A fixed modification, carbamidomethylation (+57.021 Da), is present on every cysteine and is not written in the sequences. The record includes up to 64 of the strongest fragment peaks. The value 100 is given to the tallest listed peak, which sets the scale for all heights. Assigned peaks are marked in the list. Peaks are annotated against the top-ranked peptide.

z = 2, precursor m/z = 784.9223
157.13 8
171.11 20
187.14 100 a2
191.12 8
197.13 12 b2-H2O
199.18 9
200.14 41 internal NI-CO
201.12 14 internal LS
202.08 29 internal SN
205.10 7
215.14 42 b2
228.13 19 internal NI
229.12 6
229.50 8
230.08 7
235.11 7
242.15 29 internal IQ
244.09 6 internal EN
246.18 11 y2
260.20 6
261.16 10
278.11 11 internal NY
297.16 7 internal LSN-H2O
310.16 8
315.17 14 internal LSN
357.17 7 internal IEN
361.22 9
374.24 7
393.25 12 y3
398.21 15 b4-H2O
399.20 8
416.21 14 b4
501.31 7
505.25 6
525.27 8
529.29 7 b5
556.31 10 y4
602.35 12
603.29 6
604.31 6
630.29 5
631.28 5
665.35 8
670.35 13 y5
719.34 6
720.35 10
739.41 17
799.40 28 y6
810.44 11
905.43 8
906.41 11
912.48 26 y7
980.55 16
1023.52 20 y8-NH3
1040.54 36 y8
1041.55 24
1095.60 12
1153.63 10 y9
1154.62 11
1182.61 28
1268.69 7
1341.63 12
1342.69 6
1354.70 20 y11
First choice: TLSNIQIENYFVK
Confidence in the match: 99%
Modifications: none
Molecular formula: C72H113N17O22
Calculated mass: 1567.8246 Da
Share of listed intensity explained: 60%
Cleavages seen: 9 of 12
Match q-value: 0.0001
Neutral mass: 1567.830 Da
Order not shown by the fragments: T1-L2, S3-N4, V12-K13

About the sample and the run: Digested with trypsin. These are HCD spectra.